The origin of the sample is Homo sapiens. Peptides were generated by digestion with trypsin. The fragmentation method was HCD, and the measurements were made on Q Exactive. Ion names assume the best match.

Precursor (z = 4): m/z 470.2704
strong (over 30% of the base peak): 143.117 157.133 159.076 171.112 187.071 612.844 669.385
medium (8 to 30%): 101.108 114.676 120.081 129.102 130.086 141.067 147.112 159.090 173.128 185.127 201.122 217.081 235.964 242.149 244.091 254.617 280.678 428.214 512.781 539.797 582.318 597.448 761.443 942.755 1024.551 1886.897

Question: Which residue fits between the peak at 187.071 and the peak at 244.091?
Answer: The gap is 57.020, which matches glycine (G), residue mass 57.021.

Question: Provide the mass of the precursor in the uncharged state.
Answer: Using (m/z − 1.00728) × 4, the mass is 1877.052 Da.

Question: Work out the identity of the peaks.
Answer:
147.11,y1 +K
1024.55,y8
512.78,y8^2+
612.84,y10^2+ +SI
669.39,y11^2+ +L
761.44,y13^2+ +AL
187.07,b2 +DA
244.09,b3 +G
428.21,b5 +IA
129.10,y1-18
130.09,y1-17
159.08,a2
143.12,internal GI-28
157.13,internal IA-28
171.11,internal GI
173.13,internal LS-28
185.13,internal IA
201.12,internal LS
242.15,internal AGI
101.11,imm. K
159.09,imm. W

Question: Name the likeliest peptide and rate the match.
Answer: {"DAGIALLSITHRPSLWK": "confident"}

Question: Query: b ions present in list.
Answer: b2, b3 and b5.

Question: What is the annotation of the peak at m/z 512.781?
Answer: The peak at m/z 512.781 is y8^2+: the last 8 residues (THRPSLWK), charge 2+.

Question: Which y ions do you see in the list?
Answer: y1, y8, y10, y11 and y13.

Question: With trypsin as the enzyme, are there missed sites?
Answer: None present.